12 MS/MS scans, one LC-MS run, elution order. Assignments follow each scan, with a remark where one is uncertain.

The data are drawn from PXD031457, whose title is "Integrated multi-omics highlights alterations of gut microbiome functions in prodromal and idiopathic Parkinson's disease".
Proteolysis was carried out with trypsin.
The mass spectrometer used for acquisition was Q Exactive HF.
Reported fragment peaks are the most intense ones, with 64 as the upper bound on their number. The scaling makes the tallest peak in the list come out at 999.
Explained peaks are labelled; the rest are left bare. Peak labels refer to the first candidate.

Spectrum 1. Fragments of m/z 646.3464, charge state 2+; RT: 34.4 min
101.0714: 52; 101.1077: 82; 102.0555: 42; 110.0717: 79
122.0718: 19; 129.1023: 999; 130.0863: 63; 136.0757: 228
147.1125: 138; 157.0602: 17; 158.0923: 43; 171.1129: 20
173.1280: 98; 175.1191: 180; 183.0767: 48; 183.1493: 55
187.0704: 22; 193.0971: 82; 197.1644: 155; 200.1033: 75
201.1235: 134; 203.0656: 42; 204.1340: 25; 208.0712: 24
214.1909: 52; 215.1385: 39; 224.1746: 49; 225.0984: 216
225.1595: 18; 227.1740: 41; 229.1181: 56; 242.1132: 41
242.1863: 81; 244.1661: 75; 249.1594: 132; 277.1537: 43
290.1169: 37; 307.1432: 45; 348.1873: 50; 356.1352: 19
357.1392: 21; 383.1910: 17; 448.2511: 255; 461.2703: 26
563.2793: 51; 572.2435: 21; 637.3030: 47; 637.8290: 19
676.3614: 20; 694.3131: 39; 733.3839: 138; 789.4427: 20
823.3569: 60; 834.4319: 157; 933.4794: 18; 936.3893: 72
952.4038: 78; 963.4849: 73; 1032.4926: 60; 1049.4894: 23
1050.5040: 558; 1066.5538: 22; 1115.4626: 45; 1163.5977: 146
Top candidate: unknown

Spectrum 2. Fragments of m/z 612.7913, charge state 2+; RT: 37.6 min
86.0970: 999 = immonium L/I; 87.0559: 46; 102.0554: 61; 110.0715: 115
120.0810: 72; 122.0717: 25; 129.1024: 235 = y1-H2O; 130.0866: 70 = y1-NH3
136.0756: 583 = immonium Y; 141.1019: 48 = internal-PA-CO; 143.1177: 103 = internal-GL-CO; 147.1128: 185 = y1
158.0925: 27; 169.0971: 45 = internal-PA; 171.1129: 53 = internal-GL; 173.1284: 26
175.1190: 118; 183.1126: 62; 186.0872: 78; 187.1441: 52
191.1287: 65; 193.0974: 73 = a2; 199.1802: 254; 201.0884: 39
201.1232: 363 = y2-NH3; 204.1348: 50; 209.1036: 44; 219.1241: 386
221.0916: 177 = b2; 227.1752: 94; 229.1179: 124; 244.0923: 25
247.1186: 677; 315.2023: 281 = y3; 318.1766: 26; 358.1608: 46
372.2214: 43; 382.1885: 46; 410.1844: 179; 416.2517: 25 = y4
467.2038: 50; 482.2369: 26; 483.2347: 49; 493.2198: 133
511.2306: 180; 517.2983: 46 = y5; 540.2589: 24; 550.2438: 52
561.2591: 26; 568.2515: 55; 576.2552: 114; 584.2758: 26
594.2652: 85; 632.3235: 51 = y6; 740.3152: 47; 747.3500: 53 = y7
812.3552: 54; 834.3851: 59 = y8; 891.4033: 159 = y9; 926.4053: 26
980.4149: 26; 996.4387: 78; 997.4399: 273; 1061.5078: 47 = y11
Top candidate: YGLGSS(+27.99)DTTPAK
Probability: 85%
Close rivals: something else [15%]
Error: +0.9 ppm; Matched intensity: 47%; Backbone bonds with an ion: 10 of 11

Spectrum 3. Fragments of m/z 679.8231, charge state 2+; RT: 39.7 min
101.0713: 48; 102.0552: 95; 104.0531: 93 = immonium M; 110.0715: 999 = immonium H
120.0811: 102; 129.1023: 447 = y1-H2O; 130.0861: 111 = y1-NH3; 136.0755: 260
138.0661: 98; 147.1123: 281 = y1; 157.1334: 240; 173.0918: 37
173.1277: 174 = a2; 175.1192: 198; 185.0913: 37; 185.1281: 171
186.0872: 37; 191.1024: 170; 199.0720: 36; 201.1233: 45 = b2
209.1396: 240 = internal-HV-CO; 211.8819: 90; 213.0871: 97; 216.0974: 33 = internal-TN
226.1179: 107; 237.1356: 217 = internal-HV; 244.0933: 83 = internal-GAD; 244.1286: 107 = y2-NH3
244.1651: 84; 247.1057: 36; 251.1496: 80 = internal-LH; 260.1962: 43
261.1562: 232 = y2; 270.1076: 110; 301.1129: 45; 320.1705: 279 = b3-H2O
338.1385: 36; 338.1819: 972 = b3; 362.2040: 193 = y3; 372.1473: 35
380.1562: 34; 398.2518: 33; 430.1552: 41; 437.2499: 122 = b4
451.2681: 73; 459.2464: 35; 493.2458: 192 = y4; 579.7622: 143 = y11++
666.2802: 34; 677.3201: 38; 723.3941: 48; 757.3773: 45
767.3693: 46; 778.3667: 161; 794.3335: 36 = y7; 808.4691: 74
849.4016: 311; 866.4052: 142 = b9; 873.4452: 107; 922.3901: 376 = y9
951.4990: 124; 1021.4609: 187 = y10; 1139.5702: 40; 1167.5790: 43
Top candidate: SLHVGADADMTNK
Probability: 99%
Error: +1.5 ppm; Matched intensity: 62%; Backbone bonds with an ion: 8 of 12; Specificity: one end was not made by the enzyme

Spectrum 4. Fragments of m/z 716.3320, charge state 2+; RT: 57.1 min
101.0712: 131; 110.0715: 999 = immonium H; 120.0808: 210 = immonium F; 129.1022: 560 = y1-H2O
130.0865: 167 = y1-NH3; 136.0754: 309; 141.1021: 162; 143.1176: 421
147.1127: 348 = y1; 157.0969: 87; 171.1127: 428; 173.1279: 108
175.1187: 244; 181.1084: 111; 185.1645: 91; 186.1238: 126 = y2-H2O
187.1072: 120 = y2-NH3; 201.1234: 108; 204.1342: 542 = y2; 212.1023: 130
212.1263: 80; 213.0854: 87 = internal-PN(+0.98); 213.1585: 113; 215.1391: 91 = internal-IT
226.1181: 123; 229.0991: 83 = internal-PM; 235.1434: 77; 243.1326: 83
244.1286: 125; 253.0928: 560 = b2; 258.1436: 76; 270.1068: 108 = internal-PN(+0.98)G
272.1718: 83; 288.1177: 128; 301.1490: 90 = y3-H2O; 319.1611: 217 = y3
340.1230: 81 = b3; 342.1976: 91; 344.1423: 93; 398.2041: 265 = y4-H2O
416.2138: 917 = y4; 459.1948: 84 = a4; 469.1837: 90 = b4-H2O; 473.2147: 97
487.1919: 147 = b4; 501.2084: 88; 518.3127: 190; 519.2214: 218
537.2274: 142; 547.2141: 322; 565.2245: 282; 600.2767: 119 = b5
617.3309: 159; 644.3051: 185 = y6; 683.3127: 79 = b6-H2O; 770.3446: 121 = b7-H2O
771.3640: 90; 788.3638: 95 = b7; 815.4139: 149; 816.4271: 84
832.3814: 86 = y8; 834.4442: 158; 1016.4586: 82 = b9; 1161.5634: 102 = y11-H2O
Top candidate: HDSFITSPMPN(+0.98)GK
Probability: 99%
Error: -0.4 ppm; Matched intensity: 56%; Backbone bonds with an ion: 9 of 12

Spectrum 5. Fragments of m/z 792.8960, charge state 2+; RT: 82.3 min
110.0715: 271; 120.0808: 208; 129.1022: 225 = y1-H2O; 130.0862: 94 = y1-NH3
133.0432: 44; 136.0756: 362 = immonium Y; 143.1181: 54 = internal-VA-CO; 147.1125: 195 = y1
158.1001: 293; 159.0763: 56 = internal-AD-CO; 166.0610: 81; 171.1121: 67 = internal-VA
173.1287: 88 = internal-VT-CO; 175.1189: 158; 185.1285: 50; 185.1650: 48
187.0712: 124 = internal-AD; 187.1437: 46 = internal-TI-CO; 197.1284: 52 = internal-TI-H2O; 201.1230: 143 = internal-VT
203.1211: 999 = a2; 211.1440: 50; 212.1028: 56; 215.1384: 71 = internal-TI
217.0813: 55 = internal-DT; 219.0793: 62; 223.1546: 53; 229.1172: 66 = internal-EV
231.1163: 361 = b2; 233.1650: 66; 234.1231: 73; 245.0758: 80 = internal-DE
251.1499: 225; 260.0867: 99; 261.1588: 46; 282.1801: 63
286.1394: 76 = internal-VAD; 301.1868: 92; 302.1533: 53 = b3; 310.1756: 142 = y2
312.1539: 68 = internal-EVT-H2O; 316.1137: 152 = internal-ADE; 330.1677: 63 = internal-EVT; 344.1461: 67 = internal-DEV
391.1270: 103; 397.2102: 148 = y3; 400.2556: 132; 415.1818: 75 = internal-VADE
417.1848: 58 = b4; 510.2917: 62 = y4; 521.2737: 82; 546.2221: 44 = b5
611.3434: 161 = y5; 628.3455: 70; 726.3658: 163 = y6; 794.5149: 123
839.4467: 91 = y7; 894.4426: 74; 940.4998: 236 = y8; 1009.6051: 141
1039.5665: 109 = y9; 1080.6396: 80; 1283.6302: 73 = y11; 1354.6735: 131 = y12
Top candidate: MVADEVTIDTLSYK
Probability: 99%
Error: +1.4 ppm; Matched intensity: 64%; Backbone bonds with an ion: 12 of 13; Specificity: one end was not made by the enzyme

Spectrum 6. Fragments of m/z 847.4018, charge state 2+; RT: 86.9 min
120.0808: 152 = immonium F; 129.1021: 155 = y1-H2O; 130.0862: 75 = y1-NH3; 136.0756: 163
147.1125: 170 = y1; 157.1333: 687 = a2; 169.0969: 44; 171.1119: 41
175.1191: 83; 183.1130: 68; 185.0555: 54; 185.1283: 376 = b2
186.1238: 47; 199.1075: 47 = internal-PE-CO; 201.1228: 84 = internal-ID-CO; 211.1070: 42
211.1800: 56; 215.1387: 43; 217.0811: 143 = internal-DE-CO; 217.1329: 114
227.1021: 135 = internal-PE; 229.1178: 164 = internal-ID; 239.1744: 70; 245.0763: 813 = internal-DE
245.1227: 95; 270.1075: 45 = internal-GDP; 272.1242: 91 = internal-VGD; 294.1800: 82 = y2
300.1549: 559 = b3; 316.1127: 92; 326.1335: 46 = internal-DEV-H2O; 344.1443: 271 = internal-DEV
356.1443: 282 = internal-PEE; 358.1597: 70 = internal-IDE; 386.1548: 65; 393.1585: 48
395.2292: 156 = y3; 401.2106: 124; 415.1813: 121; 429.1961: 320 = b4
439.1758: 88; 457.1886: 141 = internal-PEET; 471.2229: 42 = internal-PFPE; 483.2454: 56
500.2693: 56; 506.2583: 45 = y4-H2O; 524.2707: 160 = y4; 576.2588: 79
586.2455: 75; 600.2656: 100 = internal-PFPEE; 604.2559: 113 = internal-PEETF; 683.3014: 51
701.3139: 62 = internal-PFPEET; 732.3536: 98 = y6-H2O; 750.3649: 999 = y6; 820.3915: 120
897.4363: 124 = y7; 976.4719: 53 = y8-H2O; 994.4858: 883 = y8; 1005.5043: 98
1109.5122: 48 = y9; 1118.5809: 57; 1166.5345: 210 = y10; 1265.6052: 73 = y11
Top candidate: AIDEVGDPFPEETFK
Probability: 99%
Error: +0.5 ppm; Matched intensity: 80%; Backbone bonds with an ion: 12 of 14; Specificity: one end was not made by the enzyme

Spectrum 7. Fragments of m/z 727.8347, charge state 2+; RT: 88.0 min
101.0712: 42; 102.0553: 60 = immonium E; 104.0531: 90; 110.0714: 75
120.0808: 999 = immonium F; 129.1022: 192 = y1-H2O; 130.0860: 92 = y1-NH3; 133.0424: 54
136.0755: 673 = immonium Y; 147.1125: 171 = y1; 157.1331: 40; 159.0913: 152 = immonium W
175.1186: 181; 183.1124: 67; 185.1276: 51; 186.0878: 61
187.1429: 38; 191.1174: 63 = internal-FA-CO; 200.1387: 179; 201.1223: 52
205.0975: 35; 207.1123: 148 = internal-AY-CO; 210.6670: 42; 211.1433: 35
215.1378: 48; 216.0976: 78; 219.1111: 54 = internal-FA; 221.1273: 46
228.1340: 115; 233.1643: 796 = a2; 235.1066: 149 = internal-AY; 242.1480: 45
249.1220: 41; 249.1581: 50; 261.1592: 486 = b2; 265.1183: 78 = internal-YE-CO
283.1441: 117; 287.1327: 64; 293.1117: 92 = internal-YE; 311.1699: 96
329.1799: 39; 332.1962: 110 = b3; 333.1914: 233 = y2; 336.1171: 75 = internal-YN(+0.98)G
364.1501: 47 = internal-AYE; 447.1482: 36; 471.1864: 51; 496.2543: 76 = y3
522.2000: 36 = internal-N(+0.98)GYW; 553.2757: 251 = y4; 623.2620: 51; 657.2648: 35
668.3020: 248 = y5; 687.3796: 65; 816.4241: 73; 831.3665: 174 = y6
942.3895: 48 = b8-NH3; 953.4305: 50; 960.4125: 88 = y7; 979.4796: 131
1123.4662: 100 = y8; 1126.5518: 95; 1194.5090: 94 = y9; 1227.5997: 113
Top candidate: LFAYEYN(+0.98)GYWK
Probability: 99%
Error: -0.4 ppm; Matched intensity: 70%; Backbone bonds with an ion: 9 of 10

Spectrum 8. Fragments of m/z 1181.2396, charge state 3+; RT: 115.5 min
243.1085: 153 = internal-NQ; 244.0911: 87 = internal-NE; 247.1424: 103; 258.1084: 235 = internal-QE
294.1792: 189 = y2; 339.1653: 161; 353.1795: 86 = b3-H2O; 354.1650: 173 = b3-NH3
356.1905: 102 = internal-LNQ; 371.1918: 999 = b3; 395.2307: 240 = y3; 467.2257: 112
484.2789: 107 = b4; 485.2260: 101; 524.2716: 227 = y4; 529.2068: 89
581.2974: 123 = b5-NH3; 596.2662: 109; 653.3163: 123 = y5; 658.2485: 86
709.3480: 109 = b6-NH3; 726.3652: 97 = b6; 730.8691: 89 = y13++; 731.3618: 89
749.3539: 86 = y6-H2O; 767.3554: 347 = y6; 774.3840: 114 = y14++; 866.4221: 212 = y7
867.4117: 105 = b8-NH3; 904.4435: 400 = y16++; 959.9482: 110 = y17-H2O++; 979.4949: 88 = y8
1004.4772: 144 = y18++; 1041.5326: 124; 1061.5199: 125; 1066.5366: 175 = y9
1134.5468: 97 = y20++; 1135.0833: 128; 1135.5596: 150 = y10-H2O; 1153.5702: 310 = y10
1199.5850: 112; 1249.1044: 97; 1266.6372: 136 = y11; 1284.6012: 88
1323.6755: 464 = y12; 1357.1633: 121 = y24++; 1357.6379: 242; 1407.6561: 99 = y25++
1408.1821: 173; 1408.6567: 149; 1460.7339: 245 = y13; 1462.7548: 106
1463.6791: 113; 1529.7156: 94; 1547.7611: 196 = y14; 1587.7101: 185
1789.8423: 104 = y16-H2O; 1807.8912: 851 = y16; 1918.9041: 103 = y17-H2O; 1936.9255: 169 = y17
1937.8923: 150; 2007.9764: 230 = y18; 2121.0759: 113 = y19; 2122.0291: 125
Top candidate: LQELNQTGC(+57.02)VEFLAEPYSHGLSSLVNEETFK at M+2
Probability: 99%
Matched intensity: 74%; Backbone bonds with an ion: 22 of 30

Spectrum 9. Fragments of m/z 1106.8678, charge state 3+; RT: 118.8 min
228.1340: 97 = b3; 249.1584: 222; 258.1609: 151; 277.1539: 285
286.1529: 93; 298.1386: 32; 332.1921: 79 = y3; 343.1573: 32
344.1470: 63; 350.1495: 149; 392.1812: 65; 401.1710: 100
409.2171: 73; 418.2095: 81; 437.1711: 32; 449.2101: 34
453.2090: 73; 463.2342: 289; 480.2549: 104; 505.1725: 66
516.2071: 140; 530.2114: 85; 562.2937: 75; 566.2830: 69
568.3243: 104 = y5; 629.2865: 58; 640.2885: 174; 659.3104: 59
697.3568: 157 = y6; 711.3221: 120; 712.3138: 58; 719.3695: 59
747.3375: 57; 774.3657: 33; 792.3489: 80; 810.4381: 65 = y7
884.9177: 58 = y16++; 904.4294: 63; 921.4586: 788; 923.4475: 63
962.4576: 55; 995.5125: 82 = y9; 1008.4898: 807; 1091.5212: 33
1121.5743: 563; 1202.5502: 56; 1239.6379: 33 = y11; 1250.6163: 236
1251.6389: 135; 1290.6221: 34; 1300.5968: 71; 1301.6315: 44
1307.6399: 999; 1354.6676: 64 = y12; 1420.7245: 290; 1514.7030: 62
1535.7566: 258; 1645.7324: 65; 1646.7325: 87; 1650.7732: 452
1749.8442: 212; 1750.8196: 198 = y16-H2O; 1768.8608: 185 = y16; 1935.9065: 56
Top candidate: GLGVDYLIEGGQTMNPSTEDMLNAIEHVNAK at M+2
Probability: 85%
Close rivals: something else [15%]
Matched intensity: 12%; Backbone bonds with an ion: 9 of 30

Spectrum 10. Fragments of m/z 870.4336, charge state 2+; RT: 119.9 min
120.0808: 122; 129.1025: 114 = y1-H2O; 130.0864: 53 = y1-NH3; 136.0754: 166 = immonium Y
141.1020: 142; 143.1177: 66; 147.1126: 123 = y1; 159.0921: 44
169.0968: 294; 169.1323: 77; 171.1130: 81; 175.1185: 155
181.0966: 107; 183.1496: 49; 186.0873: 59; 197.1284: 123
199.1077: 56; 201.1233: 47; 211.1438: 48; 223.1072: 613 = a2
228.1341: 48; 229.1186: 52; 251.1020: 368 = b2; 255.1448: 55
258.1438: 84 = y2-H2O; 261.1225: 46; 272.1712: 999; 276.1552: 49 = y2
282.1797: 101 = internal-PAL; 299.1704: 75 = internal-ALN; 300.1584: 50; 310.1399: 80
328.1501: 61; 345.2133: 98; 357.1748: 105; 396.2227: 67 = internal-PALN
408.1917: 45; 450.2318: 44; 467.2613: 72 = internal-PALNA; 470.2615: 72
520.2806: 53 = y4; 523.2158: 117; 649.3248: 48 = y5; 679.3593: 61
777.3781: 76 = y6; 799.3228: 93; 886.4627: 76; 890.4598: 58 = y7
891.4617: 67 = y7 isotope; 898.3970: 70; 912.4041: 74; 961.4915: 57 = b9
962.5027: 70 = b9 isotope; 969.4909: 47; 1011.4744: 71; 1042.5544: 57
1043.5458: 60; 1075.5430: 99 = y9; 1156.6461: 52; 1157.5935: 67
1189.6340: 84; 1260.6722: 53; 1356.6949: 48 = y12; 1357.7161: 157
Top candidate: SYMPALNAIQEMIEK at M+2
Probability: 98%
Matched intensity: 36%; Backbone bonds with an ion: 9 of 14

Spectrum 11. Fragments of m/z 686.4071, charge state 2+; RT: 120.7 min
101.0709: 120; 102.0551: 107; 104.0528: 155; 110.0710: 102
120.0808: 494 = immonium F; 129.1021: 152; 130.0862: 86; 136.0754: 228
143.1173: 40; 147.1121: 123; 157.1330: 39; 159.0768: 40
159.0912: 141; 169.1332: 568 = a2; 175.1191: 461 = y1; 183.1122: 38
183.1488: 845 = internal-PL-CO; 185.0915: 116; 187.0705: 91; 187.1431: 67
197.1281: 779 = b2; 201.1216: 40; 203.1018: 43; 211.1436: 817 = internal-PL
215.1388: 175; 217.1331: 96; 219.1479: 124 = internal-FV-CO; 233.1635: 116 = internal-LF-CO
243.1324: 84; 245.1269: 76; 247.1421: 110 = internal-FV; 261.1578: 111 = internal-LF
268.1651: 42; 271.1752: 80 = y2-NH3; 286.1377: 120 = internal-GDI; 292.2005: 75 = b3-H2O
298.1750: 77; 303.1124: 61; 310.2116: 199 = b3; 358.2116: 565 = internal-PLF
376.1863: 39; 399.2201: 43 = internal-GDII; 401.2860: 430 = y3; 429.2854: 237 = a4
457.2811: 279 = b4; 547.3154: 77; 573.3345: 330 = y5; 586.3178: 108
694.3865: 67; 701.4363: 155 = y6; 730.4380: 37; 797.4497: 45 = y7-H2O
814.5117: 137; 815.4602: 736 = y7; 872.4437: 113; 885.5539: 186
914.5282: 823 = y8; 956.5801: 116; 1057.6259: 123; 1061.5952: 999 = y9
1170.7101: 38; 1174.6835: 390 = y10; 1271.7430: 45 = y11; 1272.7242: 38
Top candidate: VPLFVNKGDIIR at M+1
Probability: 90%
Matched intensity: 74%; Backbone bonds with an ion: 9 of 11

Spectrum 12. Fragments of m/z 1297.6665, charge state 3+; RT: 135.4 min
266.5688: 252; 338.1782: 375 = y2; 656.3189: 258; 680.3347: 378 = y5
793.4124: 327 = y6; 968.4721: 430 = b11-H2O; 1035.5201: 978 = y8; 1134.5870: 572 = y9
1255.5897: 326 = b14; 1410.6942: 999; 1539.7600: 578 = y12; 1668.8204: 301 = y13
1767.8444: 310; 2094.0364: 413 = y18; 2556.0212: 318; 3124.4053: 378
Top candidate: AGTPLSDGSVTPGDILAIMGPTAVQ(+0.98)EYIVNQIQDVYR at M+1
Probability: 50%
Close rivals: AGTPLSDGSVTPGDILAIMGPTAVQEYIVNQIQDVYR at M+2 [35%]